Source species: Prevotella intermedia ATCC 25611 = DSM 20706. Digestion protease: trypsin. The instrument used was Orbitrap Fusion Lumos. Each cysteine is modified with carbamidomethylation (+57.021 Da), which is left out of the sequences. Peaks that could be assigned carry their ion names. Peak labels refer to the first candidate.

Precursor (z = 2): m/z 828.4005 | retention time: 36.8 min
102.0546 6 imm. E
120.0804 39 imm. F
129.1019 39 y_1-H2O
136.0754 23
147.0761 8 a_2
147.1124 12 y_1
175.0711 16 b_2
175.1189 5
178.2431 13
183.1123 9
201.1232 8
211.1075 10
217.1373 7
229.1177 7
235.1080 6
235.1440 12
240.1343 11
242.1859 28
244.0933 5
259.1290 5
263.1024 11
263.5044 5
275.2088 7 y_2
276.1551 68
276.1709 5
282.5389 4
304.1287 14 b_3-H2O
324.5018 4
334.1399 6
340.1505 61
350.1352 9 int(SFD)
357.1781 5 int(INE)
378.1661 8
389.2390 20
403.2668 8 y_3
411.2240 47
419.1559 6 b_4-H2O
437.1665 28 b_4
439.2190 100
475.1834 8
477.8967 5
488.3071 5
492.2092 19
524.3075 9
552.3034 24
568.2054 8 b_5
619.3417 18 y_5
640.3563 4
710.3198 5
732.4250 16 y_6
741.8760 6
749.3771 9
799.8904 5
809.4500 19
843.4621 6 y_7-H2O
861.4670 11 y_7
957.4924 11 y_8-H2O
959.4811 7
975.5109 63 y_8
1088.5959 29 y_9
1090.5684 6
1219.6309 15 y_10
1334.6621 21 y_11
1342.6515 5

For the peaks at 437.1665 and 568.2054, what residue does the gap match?
Difference 131.0389, in line with methionine (M) (residue mass 131.0405).

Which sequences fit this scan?
SSFDMINELSEQKK, near certain, 99%

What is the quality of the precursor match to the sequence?
The theoretical value, m/z 828.4009, yields a relative error of -0.5 ppm.

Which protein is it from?
non-specific protein-tyrosine kinase (CTM58_01375, A0A2M8TSF7), residues 753 to 766 (other genes whose proteins hold it: 13).

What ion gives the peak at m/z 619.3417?
m/z 619.3417 is y_5: the last 5 residues (SEQKK), charge 1+.